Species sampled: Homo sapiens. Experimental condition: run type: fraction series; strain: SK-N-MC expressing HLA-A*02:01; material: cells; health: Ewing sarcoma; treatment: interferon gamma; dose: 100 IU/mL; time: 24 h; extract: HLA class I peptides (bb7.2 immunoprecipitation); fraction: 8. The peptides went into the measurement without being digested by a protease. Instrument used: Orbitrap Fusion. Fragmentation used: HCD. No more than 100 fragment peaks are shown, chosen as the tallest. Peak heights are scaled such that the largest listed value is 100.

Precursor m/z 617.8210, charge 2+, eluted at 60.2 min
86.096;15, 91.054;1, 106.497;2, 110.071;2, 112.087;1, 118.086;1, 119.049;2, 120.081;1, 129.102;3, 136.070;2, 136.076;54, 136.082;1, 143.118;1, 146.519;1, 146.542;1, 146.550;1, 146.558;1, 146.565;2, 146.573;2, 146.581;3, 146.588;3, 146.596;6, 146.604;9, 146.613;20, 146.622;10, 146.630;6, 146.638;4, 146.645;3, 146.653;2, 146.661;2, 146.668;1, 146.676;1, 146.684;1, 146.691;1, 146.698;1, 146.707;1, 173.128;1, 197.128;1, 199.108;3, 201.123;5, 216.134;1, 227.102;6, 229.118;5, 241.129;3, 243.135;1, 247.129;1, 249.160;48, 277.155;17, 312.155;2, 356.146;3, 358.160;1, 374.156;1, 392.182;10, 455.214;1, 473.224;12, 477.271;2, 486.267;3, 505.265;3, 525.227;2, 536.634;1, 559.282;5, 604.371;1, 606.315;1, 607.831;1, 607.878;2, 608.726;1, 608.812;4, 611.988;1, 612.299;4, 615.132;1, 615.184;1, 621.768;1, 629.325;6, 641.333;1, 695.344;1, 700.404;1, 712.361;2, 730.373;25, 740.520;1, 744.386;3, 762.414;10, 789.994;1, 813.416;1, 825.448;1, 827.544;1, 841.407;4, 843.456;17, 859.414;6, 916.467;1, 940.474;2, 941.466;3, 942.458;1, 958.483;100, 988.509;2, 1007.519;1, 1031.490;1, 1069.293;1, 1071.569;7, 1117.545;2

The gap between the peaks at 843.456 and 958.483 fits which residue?
Difference 115.027, in line with aspartate (D) (residue mass 115.027).

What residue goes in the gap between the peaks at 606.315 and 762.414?
The gap comes to 156.099. The residue that fits is arginine (R), residue mass 156.101.

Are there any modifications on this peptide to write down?
No, there is none to report.

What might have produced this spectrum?
1) YIDITRPEEV, 99%

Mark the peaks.
958.483 y8; 136.076 immonium Y; 249.160 a2; 730.373 y6; 843.456 y7; 277.155 b2; 86.096 immonium L/I; 473.224 y4; 762.414 b6; 392.182 b3; 1071.569 y9; 629.325 y5; 227.102 internal PE; 229.118 y2-H2O; 559.282 b9++; 608.812 precursor-H2O++; 612.299 y5-NH3; 356.146 internal PEE; 486.267 internal DITR; 505.265 b4; 199.108 internal PE-CO; 940.474 y8-H2O; 712.361 y6-H2O; 477.271 a4; 988.509 b8; 1117.545 b9; 112.087 immonium R-NH3; 118.086 y1; 606.315 b5; 247.129 y2; 825.448 y7-H2O; 455.214 y4-H2O; 358.160 y3-H2O

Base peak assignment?
The peak at m/z 958.483 comes from y8, that is, the last 8 residues (DITRPEEV), charge 1+.

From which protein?
Reticulon-1 (RTN1, Q16799), residues 196 to 205.

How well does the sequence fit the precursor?
Since the calculated m/z is 617.8193, the error works out to +2.7 ppm.

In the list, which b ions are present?
b2, b3, b4, b5, b6, b8 and b9.